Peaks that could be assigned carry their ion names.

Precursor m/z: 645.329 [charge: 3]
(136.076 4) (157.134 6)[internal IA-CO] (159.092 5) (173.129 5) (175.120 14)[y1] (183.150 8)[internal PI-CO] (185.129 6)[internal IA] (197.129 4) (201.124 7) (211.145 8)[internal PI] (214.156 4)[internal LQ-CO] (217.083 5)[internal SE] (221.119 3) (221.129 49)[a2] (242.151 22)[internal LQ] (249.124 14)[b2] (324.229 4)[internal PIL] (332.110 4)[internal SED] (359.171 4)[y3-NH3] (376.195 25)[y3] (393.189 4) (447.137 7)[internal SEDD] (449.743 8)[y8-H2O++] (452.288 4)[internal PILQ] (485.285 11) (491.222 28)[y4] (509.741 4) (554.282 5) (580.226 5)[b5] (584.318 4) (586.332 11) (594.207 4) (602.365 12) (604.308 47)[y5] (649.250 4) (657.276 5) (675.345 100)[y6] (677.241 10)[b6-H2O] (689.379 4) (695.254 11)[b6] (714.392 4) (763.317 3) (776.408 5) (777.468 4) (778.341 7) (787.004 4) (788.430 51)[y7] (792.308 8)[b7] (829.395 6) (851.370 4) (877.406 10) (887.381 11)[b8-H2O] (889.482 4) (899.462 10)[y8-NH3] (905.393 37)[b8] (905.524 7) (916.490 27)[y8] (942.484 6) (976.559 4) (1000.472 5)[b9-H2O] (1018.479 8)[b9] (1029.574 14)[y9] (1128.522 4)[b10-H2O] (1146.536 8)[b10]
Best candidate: TFSEDDPILQIAIDNSR - confident, 99%
Mods: none
Formula: C83H132N22O31
Explained intensity: 78%
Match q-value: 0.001
Source protein: Nuclear pore complex protein Nup155 (NUP155, O75694)
Measured neutral mass: 1932.965 Da
Peptide ends: one end was not made by the enzyme
Residues the ladder does not order: T1-F2, S3-D5, N15-S16

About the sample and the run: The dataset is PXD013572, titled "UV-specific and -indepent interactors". The sample derives from Homo sapiens. Conditions of this sample: strain: U2OS Flp-In/T-REx; material: cells, chromatin-enriched fraction; treatment: UV-C irradiation; dose: 20 J/m2; time: 1 h after UV; medium: DMEM with 10% fetal bovine serum. Proteolysis: trypsin. Which instrument and fragmentation? Q Exactive and HCD.